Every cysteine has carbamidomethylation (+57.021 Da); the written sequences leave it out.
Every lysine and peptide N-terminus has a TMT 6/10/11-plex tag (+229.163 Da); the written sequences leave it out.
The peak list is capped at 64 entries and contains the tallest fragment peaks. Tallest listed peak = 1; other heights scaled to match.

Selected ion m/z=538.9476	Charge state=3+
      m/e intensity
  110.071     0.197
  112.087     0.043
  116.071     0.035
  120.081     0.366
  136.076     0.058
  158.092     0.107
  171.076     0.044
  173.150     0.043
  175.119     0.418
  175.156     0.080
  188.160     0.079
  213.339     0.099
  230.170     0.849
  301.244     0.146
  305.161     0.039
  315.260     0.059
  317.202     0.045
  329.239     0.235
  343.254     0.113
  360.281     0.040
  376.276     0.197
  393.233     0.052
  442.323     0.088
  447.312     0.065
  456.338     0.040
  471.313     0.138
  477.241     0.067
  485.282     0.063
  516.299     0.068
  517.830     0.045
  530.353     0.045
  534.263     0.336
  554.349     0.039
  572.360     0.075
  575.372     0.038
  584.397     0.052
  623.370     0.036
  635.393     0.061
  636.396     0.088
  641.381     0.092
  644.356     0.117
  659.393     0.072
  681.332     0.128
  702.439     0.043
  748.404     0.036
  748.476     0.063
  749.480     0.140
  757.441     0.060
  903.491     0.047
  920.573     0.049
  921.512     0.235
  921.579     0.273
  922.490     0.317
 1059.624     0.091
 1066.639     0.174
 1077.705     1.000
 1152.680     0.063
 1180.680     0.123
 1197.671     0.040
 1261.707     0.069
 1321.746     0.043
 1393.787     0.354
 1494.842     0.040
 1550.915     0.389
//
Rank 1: LQTSSSTFGGGSTR (prob. 0.99)
Formula: C64[13C]4H112N19[15N]O25; Theoretical neutral mass: 1613.8212 Da; Precursor error: -0.1 ppm; Matched intensity: 33%; Protein's organism: Homo sapiens; Observed mass: 1613.821 Da; Termini: one end was not made by the enzyme; Residues the ladder does not order: S5-T7, G10-T13
Explained peaks: 112.087 = immonium R-NH3, 120.081 = immonium F, 158.092 = y1-NH3, 175.119 = y1, 230.170 = tag ion, 315.260 = a1, 343.254 = b1, 471.313 = b2, 477.241 = y5, 534.263 = y6, 554.349 = b3-H2O, 572.360 = b3, 641.381 = b4-H2O, 659.393 = b4, 681.332 = y7

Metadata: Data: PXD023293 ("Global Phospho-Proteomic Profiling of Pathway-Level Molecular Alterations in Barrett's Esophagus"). organism=Homo sapiens. The sample: material: esophageal biopsy; multiplexed: Barrett's esophagus, paired adjacent normal and non-Barrett's control biopsies. Digestion protease: trypsin. What were the spectra measured on? Q Exactive HF-X. Where isotope peaks gave a fragment's charge, it was converted to its singly charged m/z.